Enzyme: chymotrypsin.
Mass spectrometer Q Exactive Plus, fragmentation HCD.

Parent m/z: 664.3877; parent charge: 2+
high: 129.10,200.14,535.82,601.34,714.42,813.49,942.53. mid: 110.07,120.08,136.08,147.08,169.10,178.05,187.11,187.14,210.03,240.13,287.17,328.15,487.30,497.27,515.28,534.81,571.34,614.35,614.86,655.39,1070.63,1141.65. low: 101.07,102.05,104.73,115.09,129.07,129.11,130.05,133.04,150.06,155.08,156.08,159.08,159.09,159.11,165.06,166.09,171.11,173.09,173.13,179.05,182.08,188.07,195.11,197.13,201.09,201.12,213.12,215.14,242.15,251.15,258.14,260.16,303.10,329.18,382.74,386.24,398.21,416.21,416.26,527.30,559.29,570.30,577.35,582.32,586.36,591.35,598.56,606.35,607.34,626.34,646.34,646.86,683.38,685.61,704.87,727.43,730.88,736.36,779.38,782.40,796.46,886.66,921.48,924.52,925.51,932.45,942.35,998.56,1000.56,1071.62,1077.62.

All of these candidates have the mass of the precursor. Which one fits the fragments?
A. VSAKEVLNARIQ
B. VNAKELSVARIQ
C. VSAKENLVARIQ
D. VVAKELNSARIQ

A.

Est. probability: 99%
Fragment assignments: 101.07 immonium Q, 102.05 immonium E, 129.07 y1-H2O, 129.11 immonium R, 130.05 y1-NH3, 147.08 y1, 159.08 internal-SA, 159.11 a2, 169.10 b2-H2O, 187.11 b2, 200.14 internal-AK, 240.13 b3-H2O, 242.15 y2-H2O, 258.14 b3, 260.16 y2, 287.17 internal-SAK, 329.18 internal-AKE, 386.24 b4, 416.21 internal-SAKE, 416.26 y3, 487.30 y4, 497.27 b5-H2O, 515.28 b5, 527.30 y9-NH3(2+), 534.81 b10(2+), 535.82 y9(2+), 571.34 y10(2+), 586.36 a6, 591.35 b11(2+), 601.34 y5, 606.35 y11-NH3(2+), 614.35 b6, 614.86 y11(2+), 655.39 precursor-H2O(2+), 714.42 y6, 727.43 b7, 796.46 y7-NH3, 813.49 y7, 924.52 y8-H2O, 925.51 y8-NH3, 942.53 y8, 1070.63 y9, 1141.65 y10